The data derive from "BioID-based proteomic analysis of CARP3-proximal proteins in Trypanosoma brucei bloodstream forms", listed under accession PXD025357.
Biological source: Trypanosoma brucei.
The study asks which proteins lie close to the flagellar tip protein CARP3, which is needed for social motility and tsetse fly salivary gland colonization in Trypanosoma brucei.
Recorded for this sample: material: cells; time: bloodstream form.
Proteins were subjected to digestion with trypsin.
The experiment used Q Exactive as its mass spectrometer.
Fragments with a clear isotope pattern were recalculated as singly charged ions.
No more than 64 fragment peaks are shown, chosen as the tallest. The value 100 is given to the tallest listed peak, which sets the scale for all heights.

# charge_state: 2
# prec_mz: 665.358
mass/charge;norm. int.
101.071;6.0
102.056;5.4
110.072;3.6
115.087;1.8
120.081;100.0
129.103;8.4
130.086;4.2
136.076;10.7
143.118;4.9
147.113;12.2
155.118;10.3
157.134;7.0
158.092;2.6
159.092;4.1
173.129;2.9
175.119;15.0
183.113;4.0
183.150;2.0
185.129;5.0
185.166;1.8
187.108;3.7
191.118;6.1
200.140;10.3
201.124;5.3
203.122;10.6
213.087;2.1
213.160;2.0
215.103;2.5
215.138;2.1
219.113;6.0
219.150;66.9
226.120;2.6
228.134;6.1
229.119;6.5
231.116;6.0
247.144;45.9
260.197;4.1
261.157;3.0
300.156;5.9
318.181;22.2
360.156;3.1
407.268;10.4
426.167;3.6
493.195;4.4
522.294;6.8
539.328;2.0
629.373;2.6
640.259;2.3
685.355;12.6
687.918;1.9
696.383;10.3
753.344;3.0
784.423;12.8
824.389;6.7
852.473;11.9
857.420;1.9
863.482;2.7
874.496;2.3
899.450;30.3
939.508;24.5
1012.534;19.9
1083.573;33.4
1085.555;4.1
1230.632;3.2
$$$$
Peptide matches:
- VFALDVYDFIK [0.99]
Modifications: none; Chemical formula: C66H96N12O17; Monoisotopic mass: 1328.7016 Da; Explained intensity: 71%; Bond coverage: 10 of 10; Protein: Thimet oligopeptidase A, putative (Tb07.8P12.250, Q57U35); Position in protein: 625-635; Species: Trypanosoma brucei; Neutral mass: 1328.701 Da; Order not fixed by the main ion series: none
Assignments: imm F (120.081), y1-H2O (129.103), y1-NH3 (130.086), imm Y (136.076), y1 (147.113), int AL-CO (157.134), int AL (185.129), int DV-CO (187.108), int FA-CO (191.118), int LD-CO (201.124), int DV (215.103), int FA (219.113), a2 (219.150), int LD (229.119), b2 (247.144), y2 (260.197), int ALD (300.156), b3 (318.181), y3 (407.268), int YDF (426.167), int DVYD (493.195), y4 (522.294), y5 (685.355), y6 (784.423), y7 (899.450), y8 (1012.534), y9 (1083.573), y10 (1230.632)